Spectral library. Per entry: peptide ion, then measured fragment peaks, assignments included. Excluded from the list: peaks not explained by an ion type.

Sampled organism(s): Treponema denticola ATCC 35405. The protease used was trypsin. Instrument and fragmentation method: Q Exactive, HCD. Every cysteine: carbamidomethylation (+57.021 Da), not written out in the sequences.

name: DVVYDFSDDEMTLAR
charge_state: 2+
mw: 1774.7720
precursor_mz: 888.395
mass_to_charge: [120.08,136.08,158.09,175.12,187.11,215.10,215.14,229.13,235.11,235.14,246.16,251.10,263.10,263.14,279.10,314.17,359.24,378.17,460.29,591.33,702.36,720.37,835.40,950.42,1037.46,1166.52,1184.53,1281.54,1282.54,1299.55,1444.61,1462.62,1561.69]
height: [29,38,3,24,87,100,4,3,7,17,10,8,4,6,12,23,7,13,9,16,4,30,25,14,33,4,34,3,3,30,3,24,3]
assignment: ["imm. F","imm. Y","y1-NH3+","y1+","a2+","b2+","int TL","y2-NH3+","int FS","int VY-CO","y2+","int YD-CO","int DF","int VY","int YD","b3+","y3+","int VYD","y4+","y5+","y6-H2O+","y6+","y7+","y8+","y9+","y10-H2O+","y10+","y11-H2O+","y11-NH3+","y11+","y12-H2O+","y12+","y13+"]
Probability: 0.99

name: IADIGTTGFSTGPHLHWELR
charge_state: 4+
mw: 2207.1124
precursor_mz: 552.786
mass_to_charge: [120.08,131.08,141.07,143.12,155.08,157.13,158.09,159.08,159.09,171.11,175.12,177.10,185.13,187.07,201.12,205.10,223.16,229.12,235.12,251.15,288.20,292.14,300.16,324.15,357.18,417.25,495.77,544.30,572.80,603.33,623.33,666.85,740.38,768.89,853.47,990.53,1087.58,1144.60,1245.65]
height: [100,5,7,5,4,23,5,12,18,6,27,12,16,4,44,4,5,10,10,7,35,6,23,5,4,8,8,10,13,21,12,14,46,7,24,7,8,9,4]
assignment: ["imm. F","int GT-CO","int GT-H2O","int IG-CO","int GP","a2+","y1-NH3+","int GT","imm. W","int IG","y1+","int GF-CO","b2+","int AD","int DI-CO","int GF","int HL-CO","int DI","int PH","int HL","y2+","int GPH","b3+","int HW","int ADIG","y3+","y7++","y8++","y9++","y4+","y10++","y11++","y5+","y13++","y6+","y7+","y8+","y9+","y10+"]
Probability: 0.99

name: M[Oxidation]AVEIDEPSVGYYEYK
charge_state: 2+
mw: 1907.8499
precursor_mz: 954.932
mass_to_charge: [129.10,130.09,136.08,147.11,155.08,167.08,171.11,185.09,187.11,191.09,201.12,215.14,219.08,229.12,243.13,245.08,254.15,266.15,284.16,290.15,292.17,293.11,300.14,310.18,318.15,340.15,341.18,358.16,383.19,384.15,421.21,439.22,447.19,456.18,513.20,602.28,667.31,765.35,822.37,921.44,1008.46,1105.52,1216.56,1234.57,1349.59,1462.68,1591.72]
height: [18,7,36,16,13,5,8,6,5,55,7,7,83,18,6,10,36,8,5,12,5,16,6,33,100,6,8,6,12,10,13,9,28,7,10,29,6,11,37,10,6,49,9,8,12,7,7]
assignment: ["y1-H2O+","y1-NH3+","imm. Y","y1+","b2-CH4SO+","int PS-H2O","int AV","int PS","int SV","a2+","int VE-CO","int EI-CO","b2+","int VE","int EI","int DE","b3-CH4SO+","int PSV-H2O","int PSV","a3+","y2-H2O+","int YE","b3-H2O+","y2+","b3+","int EID-H2O","int PSVG","int EID","b4-CH4SO+","int GYY","y3-H2O+","y3+","b4+","int YYE","int GYYE","y4+","int PSVGYY","y5+","y6+","y7+","y8+","y9+","y10-H2O+","y10+","y11+","y12+","y13+"]
Probability: 0.99

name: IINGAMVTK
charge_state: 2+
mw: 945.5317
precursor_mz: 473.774
mass_to_charge: [129.10,130.09,147.11,199.18,227.18,230.15,243.11,248.16,260.11,285.16,332.17,347.23,356.20,374.15,478.27,549.31,606.33,703.35,720.37,833.46]
height: [67,22,35,99,17,9,100,44,10,3,3,23,3,40,17,3,12,10,38,9]
assignment: ["y1-H2O+","y1-NH3+","y1+","a2+","b2+","y2-H2O+","int NGA","y2+","int GAM","int ING","int MVT","y3+","int INGA","int NGAM","y4+","y5+","y6+","y7-NH3+","y7+","y8+"]
Probability: 0.99

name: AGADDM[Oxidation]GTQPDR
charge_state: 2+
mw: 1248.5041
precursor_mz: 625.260
mass_to_charge: [129.07,141.07,158.09,159.08,175.12,187.07,200.10,205.06,212.10,213.09,230.11,231.06,244.09,263.07,273.12,290.15,302.10,315.13,327.17,359.12,369.19,370.17,378.10,387.20,412.15,430.16,497.25,498.23,513.20,515.26,598.29,616.31,655.32,656.30,673.33,756.36,820.36,871.39,935.39,986.42,1050.41,1057.46]
height: [51,13,5,6,80,10,17,5,3,4,7,4,15,6,5,8,10,11,4,6,3,26,5,100,9,4,6,12,5,24,3,19,9,6,80,39,13,31,10,24,7,5]
assignment: ["b2+","int GT-H2O","y1-NH3+","int GT","y1+","int AD","b3+","int M[Oxidation]G","int TQ-H2O","int PD","int TQ","int DD","int GAD","int DM[Oxidation]","y2-NH3+","y2+","int ADD","b4+","int TQP","int GADD","y3-H2O+","y3-NH3+","int DDM[Oxidation]","y3+","b5-H2O+","b5+","y4-H2O+","y4-NH3+","b6-CH4SO+","y4+","y5-H2O+","y5+","y6-H2O+","y6-NH3+","y6+","y7-CH4SO+","y7+","y8-CH4SO+","y8+","y9-CH4SO+","y9+","y10-CH4SO+"]
Probability: 0.99